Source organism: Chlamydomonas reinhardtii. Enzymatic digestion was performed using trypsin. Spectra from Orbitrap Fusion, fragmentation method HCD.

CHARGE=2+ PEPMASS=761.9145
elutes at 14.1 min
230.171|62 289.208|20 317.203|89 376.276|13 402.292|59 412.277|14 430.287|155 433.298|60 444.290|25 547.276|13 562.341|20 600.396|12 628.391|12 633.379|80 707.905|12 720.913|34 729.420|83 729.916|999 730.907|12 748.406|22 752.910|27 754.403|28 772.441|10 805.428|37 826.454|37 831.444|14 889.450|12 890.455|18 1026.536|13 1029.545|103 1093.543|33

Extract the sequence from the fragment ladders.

With m/z 761.9145 and charge 2+, the precursor has a neutral mass of 1521.814 Da.

y series (read from the C-terminus; start 19.018, water plus a proton):
y1 376.276: +357.258 = K(+229.16)
y2 433.298: +57.022 = G
y3 562.341: +129.043 = E
y4 633.379: +71.038 = A
y5 748.406: +115.027 = D
y ion 1093.543: +345.137 = an unresolved gap
Subtracting the last y ion from MH+: 429.28 = maybe L/I + S, or T + V, after taking off the terminal +229.16; order not shown

The b series goes from the N-terminus, and its starting value is a proton (1.007):
b1 317.203: +316.196 = S with the terminal +229.16
b2 430.287: +113.084 = L/I
b4 628.391: +198.104 = maybe P + T; order not shown
b6 890.455: +262.064 = maybe D + M(+15.99), or M + M; order not shown

From b 628.391, y 748.406 and the neutral mass: 147.03 = M(+15.99)

Sequence with mass gaps: (tmt)-SL{198.104}M(ox)DAEGK(tmt). Read L as L or I.

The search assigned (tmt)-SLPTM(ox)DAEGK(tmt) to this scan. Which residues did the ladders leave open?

198.104: PT, 198.100 by calculation
Calculated mass 1521.811 Da; observed 1521.814 Da.

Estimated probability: 0.99
Annotated peaks:
230.17	cleaved tag
289.21	a1
317.20	b1
376.28	y1
402.29	a2
412.28	b2-18
430.29	b2
433.30	y2
547.28	y8^2
562.34	y3
600.40	a4
628.39	b4
633.38	y4
729.92	parent-64^2
748.41	y5
752.91	parent-18^2
826.45	b6-64
831.44	y6-64
890.46	b6
1026.54	b8-64
1029.55	y8-64
1093.54	y8